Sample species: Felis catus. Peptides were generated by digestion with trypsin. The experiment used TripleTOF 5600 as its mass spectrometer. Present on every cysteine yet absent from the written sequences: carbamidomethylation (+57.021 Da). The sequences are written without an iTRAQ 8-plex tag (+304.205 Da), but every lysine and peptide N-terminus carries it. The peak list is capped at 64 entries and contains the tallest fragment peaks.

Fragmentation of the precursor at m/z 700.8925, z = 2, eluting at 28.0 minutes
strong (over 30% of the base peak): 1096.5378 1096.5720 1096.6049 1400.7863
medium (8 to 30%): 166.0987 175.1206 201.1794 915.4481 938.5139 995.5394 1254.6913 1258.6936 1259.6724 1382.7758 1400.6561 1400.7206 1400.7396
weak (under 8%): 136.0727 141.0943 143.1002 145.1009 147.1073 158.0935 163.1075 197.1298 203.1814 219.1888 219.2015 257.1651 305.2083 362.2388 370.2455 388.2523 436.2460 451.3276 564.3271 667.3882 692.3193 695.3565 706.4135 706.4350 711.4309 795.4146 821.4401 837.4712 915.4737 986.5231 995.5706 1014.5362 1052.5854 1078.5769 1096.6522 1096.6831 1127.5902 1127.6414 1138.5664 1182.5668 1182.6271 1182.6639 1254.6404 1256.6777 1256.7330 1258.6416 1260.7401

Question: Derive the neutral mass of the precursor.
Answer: 1399.770 Da, the result of (m/z minus 1.00728) times 2.

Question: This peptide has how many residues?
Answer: It has 10 residues.

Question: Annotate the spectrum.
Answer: 158.0935 (y1-NH3), 175.1206 (y1), 257.1651 (y2-NH3), 370.2455 (y3-NH3), 564.3271 (b3), 695.3565 (b4), 706.4350 (y6), 837.4712 (y7), 915.4481 (b6), 938.5139 (y8), 995.5394 (y9), 1014.5362 (b7), 1127.5902 (b8), 1400.7863 (p)

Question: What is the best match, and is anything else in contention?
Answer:
#1 TGTMYGVIVR [99%]